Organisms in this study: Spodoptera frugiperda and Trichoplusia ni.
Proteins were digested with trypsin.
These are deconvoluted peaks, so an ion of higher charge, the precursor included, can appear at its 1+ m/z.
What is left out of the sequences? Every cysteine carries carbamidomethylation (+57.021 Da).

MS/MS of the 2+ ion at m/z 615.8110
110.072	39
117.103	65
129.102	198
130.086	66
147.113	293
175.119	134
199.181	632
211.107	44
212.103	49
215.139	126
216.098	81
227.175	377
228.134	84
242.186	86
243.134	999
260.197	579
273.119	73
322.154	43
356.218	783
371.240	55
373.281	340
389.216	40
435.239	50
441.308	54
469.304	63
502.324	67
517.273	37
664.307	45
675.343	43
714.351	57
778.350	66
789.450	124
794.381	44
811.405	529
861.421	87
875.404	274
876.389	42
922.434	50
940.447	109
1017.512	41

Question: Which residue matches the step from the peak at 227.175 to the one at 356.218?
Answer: Observed 129.043, residue mass 129.043, matched to glutamate (E).

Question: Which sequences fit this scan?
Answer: LLEPNNDIM[Oxidation]R (near certain)

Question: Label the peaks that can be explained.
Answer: [(175.119, "y1"), (199.181, "a2"), (227.175, "b2"), (322.154, "y2"), (356.218, "b3"), (371.240, "y3-CH4SO"), (435.239, "y3"), (664.307, "y5"), (714.351, "y6-CH4SO"), (778.350, "y6"), (811.405, "y7-CH4SO"), (875.404, "y7"), (940.447, "y8-CH4SO")]

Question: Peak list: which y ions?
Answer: y1, y2, y3, y5, y6 and y7.

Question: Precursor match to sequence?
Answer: The m/z calculates to 615.8110, so the error is 0.0 ppm.

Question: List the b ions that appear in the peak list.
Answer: b2 and b3.

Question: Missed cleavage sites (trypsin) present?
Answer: No missed cleavages.